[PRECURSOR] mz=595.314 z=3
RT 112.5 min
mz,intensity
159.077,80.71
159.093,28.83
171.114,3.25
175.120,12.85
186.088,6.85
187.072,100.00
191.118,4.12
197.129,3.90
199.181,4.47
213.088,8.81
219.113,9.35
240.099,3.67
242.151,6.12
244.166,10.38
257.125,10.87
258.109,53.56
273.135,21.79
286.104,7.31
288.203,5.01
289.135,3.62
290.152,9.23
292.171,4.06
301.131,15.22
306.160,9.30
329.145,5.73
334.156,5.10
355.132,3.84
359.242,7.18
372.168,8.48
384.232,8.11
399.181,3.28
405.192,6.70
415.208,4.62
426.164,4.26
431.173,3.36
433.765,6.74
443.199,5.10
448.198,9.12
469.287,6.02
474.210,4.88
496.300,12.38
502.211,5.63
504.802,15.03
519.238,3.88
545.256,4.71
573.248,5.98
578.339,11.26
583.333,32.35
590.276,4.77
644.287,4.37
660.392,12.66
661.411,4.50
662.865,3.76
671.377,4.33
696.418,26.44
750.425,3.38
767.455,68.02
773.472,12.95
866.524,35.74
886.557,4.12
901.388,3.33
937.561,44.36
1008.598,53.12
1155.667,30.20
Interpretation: DAAANWFAAVALSHALR
Confidence: 99%
Other contenders: -
Share of listed intensity explained: 87%
Protein match: Vesicle tethering protein Uso1/P115-like head domain-containing protein (A0A8R2R3D2)
Residues: 436-452
Peak annotations: 159.077 (a(2)), 159.093 (Imm-W), 171.114 (int(AV)), 175.120 (y(1)), 186.088 (int(AN)), 187.072 (b(2)), 191.118 (int(FA-CO)), 219.113 (int(FA)), 240.099 (b(3)-H2O), 242.151 (int(AAV)), 257.125 (int(AAN)), 258.109 (b(3)), 273.135 (int(NW-CO)), 288.203 (y(2)), 290.152 (int(FAA)), 292.171 (y(5)^2), 301.131 (int(NW)), 306.160 (int(WF-CO)), 329.145 (b(4)), 334.156 (int(WF)), 359.242 (y(3)), 372.168 (int(ANW)), 384.232 (y(7)^2), 405.192 (int(WFA)), 426.164 (b(5)-NH3), 433.765 (y(8)^2), 448.198 (int(NWF)), 469.287 (y(9)^2), 496.300 (y(4)), 504.802 (y(10)^2), 519.238 (int(ANWF)), 578.339 (y(11)^2), 583.333 (y(5)), 662.865 (y(12)-NH3^2), 671.377 (y(12)^2), 696.418 (y(6)), 750.425 (y(7)-NH3), 767.455 (y(7)), 866.524 (y(8)), 901.388 (b(9)-NH3), 937.561 (y(9)), 1008.598 (y(10)), 1155.667 (y(11))

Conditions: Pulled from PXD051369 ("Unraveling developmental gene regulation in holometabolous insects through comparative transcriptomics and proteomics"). Derived from Bombyx mori. Sample details: material: whole animal; time: pupa, day 3 post-pupation; stage: pupa. The protease here was trypsin. Fragment spectra were generated by HCD and measured on Orbitrap Exploris 480.